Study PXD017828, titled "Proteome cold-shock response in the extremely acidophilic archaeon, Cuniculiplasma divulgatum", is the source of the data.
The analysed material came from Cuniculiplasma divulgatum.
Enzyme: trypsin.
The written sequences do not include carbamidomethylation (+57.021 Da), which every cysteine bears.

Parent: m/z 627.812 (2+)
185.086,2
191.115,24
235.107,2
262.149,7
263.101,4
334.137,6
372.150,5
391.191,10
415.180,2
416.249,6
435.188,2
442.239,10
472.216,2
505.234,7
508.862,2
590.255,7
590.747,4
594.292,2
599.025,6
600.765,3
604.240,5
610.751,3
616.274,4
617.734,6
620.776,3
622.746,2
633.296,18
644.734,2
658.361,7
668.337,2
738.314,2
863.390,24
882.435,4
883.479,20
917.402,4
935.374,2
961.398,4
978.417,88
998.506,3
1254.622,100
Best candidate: GAGADPQVGNAAAR
Probability correct: 0.60
Measured neutral mass: 1253.609 Da
Assigned peaks: y7+ at 658.361 | y9+ at 883.479 | y9++ at 442.239 | y10+ at 998.506 | b5+ at 372.150 | parent+ at 1254.622